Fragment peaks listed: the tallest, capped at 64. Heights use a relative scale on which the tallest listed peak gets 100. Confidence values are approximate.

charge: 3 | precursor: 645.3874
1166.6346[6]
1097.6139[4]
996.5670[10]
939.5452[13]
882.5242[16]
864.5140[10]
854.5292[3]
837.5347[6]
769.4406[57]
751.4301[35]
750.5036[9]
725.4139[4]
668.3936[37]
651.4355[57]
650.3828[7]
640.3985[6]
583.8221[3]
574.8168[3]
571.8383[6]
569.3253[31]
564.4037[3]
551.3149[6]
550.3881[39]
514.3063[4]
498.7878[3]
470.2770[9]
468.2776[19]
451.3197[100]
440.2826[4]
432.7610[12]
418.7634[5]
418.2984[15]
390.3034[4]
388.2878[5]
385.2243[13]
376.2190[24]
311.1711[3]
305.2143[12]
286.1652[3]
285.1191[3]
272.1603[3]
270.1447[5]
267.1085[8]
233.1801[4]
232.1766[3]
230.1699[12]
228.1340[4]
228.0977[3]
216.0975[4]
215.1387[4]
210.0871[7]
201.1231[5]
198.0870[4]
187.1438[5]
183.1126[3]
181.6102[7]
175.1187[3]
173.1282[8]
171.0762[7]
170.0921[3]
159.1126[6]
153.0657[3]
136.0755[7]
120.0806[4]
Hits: {"[+304.2071]-YTVTLGGTSVTVK[+304.2071]": "very high"}
Mods: a TMTpro tag on the N-terminus and a TMTpro tag on K13; Intensity explained: 73%; Cleavages seen: 12 of 12; Protein match: Protein FAM210A (FAM210A, Q96ND0); Residues: 202-214; Organism: Homo sapiens; Residues whose order the peaks leave open: none
Peak assignments: 136.0755 is Y immonium | 173.1282 is int. TV-28 | 183.1126 is int. TV-18 | 187.1438 is int. TL-28 | 198.0870 is int. GGT-18 | 201.1231 is int. TV | 215.1387 is int. TL | 216.0975 is int. GGT | 228.1340 is int. LGG | 272.1603 is int. TLG | 305.2143 is tag ion | 440.2826 is a1 | 451.3197 is y1 | 468.2776 is b1 | 550.3881 is y2 | 551.3149 is b2-18 | 569.3253 is b2 | 640.3985 is a3 | 650.3828 is b3-18 | 651.4355 is y3 | 668.3936 is b3 | 750.5036 is y4 | 751.4301 is b4-18 | 769.4406 is b4 | 837.5347 is y5 | 854.5292 is a5 | 864.5140 is b5-18 | 882.5242 is b5 | 939.5452 is b6 | 996.5670 is b7 | 1097.6139 is b8 | 1166.6346 is b9-18

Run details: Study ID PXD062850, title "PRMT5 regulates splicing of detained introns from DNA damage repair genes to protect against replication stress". The analysed material came from Homo sapiens. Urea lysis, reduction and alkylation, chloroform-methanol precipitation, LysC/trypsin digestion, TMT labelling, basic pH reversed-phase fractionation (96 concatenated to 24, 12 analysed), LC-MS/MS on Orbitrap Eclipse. Experimental condition: material: Merkel cell carcinoma cells. The digestion used trypsin. Setup: Orbitrap Eclipse, HCD.